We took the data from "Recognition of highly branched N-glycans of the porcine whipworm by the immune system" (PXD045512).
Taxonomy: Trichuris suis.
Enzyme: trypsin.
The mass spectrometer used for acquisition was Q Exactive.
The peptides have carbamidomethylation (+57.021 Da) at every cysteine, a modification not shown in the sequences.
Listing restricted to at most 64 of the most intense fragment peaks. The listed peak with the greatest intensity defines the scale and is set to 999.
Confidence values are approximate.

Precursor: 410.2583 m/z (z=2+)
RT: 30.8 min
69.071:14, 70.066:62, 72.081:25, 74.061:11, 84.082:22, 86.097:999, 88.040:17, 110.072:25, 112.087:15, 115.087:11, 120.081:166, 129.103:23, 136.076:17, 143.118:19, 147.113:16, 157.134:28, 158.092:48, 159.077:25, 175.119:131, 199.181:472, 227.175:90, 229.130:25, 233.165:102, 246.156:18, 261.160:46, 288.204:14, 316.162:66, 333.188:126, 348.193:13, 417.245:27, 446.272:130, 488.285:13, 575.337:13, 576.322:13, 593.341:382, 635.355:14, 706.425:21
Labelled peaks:
y1 +R 175.119
y2 +A 246.156
y3 +S 333.188
y4 +I 446.272
y5 +F 593.341
y6 +I 706.425
b2 +LI 227.175
y1-NH3 158.092
y2-NH3 229.130
y3-NH3 316.162
a2 199.181
SA internal 159.077
IF-CO internal 233.165
IF internal 261.160
FIS internal 348.193
Imm-L/I 86.097
Imm-R-NH3 112.087
Imm-F 120.081
Putative peptide: LIFISAR - almost certain
Formula: C39H66N10O9; Explained intensity: 88%; Bonds covered: 6 of 6; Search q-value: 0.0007; Neutral mass: 818.502 Da